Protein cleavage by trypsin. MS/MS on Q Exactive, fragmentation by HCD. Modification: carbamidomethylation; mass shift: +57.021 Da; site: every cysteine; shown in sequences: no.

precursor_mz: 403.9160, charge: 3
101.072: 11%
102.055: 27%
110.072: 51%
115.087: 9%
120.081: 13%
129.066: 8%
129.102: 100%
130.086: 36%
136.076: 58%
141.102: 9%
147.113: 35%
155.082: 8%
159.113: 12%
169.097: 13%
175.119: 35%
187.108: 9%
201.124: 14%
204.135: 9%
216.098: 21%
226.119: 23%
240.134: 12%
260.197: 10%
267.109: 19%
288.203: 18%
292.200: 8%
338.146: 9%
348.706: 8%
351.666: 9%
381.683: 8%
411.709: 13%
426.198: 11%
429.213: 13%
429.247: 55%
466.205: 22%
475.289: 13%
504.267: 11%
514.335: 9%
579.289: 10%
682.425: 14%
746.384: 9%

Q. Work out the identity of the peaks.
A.
mz,ion
147.113,y1 +K
204.135,y2 +G
429.247,y4 +PQ
348.706,y7²⁺ +PAV
129.102,b2²⁺ +KK
514.335,b5 +GSL
682.425,b7 +PA
130.086,y1-NH3
187.108,y2-NH3
101.072,Imm-Q

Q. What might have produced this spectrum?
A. KKGSLPAVPQGK
Estimated confidence: almost certain, 99%

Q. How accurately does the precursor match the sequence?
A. The mass error is +1.7 ppm, as the calculated m/z is 403.9153.

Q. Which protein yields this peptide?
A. Histone H2A (A0A1I8IR38), residues 122 to 133.

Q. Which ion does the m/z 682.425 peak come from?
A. Ion: b7. m/z: 682.425. Corresponds to the first 7 residues (KKGSLPA), charge 1+.